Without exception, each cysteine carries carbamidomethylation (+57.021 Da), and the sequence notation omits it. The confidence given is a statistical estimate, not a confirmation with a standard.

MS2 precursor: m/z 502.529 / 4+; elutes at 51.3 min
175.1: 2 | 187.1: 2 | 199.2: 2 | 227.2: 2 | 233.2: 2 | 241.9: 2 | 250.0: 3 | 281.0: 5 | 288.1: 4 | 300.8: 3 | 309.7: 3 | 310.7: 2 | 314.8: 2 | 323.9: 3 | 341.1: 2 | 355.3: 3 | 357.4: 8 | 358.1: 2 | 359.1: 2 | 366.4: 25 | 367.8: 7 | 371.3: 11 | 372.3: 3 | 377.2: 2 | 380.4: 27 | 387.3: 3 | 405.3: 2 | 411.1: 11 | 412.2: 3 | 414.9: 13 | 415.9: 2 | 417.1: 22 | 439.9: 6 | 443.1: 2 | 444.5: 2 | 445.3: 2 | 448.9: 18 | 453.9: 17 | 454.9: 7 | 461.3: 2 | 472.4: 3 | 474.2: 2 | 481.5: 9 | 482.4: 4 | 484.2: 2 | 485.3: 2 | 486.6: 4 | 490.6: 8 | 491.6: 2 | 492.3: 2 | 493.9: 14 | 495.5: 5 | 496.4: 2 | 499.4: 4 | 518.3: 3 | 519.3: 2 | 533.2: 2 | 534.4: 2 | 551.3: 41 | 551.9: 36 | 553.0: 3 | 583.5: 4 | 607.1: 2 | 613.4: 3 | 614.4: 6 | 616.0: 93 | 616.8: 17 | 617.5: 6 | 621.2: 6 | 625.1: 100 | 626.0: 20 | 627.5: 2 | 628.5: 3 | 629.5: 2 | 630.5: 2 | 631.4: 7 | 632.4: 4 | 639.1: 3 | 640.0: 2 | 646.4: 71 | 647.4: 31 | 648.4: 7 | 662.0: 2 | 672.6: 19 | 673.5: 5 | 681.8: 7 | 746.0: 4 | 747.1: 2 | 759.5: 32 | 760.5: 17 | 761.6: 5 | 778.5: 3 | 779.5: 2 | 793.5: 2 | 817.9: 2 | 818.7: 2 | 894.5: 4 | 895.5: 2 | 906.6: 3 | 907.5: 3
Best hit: KILGSFLFTGDDVDKPVR (confidence 99%)
Elemental formula: C92H147N23O27 | Monoisotopic mass: 2006.0837 Da | Explained intensity: 59% | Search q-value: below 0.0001 | Neutral mass: 2006.087 Da
Fragment annotation:
355.3	b3
357.4	y6++
371.3	y3
372.3	y3 iso1
380.4	b7++
414.9	y7++
417.1	y11+++
453.9	b8++
481.5	y4-H2O or b5-H2O
551.3	y10++
614.4	y5
616.0	y11-H2O++
625.1	y11++
646.4	b6
647.4	b6 iso1
672.6	y12-H2O++
759.5	b7
760.5	b7 iso1
906.6	b8

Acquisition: Source species: Cutibacterium granulosum DSM 20700. Digestion: trypsin. The spectra come from Orbitrap Fusion Lumos, and fragmentation was by CID. Fragments were measured at unit resolution, so match them within 0.5 m/z.